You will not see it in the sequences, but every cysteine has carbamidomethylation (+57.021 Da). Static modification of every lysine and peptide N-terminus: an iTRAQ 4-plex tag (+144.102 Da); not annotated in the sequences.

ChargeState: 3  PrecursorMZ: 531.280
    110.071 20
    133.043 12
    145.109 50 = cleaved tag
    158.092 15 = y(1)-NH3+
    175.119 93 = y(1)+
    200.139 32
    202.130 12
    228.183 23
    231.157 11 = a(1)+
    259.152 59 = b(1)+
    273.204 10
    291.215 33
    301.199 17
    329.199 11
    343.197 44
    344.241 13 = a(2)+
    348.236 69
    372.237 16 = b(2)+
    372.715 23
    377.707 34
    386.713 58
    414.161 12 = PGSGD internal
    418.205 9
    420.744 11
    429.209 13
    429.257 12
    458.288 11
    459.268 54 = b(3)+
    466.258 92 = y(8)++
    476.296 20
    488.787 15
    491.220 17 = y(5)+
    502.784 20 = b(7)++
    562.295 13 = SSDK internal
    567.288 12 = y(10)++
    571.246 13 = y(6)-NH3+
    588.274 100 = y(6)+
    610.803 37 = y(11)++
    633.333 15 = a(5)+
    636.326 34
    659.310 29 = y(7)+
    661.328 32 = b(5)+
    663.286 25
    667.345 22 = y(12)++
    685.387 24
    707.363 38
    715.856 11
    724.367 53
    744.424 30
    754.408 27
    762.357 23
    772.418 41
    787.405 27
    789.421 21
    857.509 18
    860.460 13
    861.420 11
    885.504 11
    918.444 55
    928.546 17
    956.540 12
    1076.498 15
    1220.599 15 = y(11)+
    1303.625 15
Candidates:
* NISSDKAPGSGDR: 0.99
PTMs: only the fixed ones
Matched intensity: 42%
Neutral mass: 1590.818 Da
Order not fixed by the main ion series: S4-D5, G9-D12

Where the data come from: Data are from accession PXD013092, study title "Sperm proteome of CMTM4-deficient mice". Biological source: Mus musculus. Sample details: material: sperm; itraq mix: Cmtm4 knockout and wild type. Proteolysis: trypsin. The instrument was Q Exactive.